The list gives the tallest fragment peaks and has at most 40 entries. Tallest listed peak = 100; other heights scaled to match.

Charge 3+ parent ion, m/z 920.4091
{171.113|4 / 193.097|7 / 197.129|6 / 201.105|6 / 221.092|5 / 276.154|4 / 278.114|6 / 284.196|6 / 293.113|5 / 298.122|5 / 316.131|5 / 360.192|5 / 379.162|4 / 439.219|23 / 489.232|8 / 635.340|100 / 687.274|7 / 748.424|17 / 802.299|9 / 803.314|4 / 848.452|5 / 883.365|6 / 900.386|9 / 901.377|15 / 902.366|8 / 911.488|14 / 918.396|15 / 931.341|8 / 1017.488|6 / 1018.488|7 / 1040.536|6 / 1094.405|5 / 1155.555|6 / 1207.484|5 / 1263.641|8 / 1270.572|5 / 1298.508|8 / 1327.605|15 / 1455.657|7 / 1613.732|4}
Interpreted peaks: 193.097 a2; 197.129 VP internal; 221.092 b2; 276.154 y2; 278.114 b3; 293.113 EY internal; 298.122 PMS-H2O internal; 316.131 PMS internal; 360.192 PVY internal; 379.162 TYN internal; 439.219 y3; 489.232 PVYE internal; 635.340 y5; 687.274 b6-H2O; 748.424 y6; 802.299 b7-NH3; 900.386 b8-H2O; 901.377 b8-NH3; 911.488 y7; 918.396 b8; 1040.536 y8; 1155.555 y9; 1327.605 y11; 1455.657 y13; 1613.732 y15
ID: GYGYTYNVPMSAGAGDDEYIPVYEK
Reliability: high, 99%
Next best: -
Modifications: none
Formula: C125H175N27O42S
Source protein: Acetoin utilization protein (acuC2, O67877)
Protein positions: 204-228
Organism: Aquifex aeolicus
Neutral mass: 2758.205 Da
Residues whose order the peaks leave open: G1-Y2, Y4-V8, P9-M10, S11-A12, G13-A14, G15-D16, P21-V22, E24-K25

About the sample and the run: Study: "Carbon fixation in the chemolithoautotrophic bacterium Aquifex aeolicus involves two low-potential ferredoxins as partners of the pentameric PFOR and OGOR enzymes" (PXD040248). The analysed material came from Aquifex aeolicus. Sample details: strain: VF5; material: cells; medium: SME mineral medium with thiosulfate under H2/CO2; time: late exponential phase; extract: total protein extract (5% SDS), S-Trap digestion. Peptides were generated by digestion with trypsin. Spectra were acquired by HCD fragmentation; the instrument was Q Exactive.